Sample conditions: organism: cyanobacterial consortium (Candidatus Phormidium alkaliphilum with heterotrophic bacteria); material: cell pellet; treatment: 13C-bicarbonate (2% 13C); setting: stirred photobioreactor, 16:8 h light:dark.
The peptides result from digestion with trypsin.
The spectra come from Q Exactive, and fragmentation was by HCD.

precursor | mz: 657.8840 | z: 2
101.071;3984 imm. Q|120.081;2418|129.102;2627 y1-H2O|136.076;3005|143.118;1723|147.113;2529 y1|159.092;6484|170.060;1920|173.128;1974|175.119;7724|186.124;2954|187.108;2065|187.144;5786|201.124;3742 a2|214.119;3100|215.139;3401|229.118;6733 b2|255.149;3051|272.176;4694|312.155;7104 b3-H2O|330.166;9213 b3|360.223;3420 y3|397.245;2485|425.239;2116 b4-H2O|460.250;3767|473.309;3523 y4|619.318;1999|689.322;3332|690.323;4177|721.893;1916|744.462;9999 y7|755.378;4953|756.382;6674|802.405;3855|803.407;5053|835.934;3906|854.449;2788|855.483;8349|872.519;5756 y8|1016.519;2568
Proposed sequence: LDTLQGTILNVK (prob. 0.99)
Elemental formula: C58H103N15O19
Calculated monoisotopic mass: 1313.7555 Da
Share of listed intensity explained: 36%
Bond coverage: 7 of 11
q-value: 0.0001
Observed mass: 1313.753 Da
Order taken from the database: L1-D2, G6-I8, N10-V11
Likely interfering peptide: LRGNAQDVVNVINDIGDR, charge 3, m/z 656.68; its peaks: y1 = 175.119, y4 = 460.250, y6 = 689.322, b7 = 755.378, y7 = 802.405, b8 = 854.449